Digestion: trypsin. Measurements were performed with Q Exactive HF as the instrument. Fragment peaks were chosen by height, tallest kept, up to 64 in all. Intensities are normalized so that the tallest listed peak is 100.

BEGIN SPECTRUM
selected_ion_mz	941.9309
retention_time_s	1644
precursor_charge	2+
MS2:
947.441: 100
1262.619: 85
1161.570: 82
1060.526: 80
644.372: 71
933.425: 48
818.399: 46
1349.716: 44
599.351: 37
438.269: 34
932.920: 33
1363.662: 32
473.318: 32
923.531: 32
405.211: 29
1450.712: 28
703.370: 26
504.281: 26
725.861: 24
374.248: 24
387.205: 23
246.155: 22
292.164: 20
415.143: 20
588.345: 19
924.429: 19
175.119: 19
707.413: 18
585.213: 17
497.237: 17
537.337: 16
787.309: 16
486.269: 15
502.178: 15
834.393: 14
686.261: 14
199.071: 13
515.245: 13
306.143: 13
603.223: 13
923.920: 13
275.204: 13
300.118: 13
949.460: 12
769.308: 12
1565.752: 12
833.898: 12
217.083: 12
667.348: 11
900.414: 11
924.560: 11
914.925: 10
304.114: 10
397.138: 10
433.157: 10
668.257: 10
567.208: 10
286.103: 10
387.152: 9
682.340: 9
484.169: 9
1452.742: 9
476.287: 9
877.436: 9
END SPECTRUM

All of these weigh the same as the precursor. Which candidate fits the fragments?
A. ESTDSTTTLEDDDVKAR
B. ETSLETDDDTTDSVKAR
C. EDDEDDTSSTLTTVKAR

A
The matched b and y ions number 18 for A, 5 for B and 4 for C.

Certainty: 0.99
Fragment matches: y1 (175.119) | b2-H2O (199.071) | b2 (217.083) | y2 (246.155) | int(STD-H2O) (286.103) | b3-H2O (300.118) | int(STD) (304.114) | y3 (374.248) | b4-H2O (415.143) | b4 (433.157) | y4 (473.318) | b5-H2O (502.178) | y5 (588.345) | b6-H2O (603.223) | y12(2+) (682.340) | y6 (703.370) | y13(2+) (725.861) | y7 (818.399) | y15(2+) (833.898) | y15(2+) isotope (834.393) | precursor-H2O(2+) (932.920) | precursor-NH3(2+) (933.425) | y8 (947.441) | y9 (1060.526) | y10 (1161.570) | y11 (1262.619) | y12 (1363.662) | y13 (1450.712)